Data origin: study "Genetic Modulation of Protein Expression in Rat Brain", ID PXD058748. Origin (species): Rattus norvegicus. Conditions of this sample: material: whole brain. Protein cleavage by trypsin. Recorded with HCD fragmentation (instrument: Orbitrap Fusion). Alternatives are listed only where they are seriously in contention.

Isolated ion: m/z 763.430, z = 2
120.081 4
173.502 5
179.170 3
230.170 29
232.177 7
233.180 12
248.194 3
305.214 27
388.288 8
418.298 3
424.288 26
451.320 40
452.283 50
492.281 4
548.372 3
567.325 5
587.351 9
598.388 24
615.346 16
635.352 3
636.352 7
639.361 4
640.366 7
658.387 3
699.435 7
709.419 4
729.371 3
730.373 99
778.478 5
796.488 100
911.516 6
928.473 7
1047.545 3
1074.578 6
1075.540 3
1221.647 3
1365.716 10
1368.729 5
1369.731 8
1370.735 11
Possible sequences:
1. [+304.2071]-FYDPTFK[+304.2071]: firm
Bonds covered: 6 of 6
Order not fixed by the main ion series: none
What each peak is: 120.081 imm(F) | 305.214 intact tag | 424.288 a1 | 451.320 y1 | 452.283 b1 | 587.351 a2 | 598.388 y2 | 615.346 b2 | 699.435 y3 | 730.373 b3 | 778.478 y4-H2O | 796.488 y4 | 911.516 y5 | 928.473 b5 | 1047.545 a6 | 1074.578 y6 | 1075.540 b6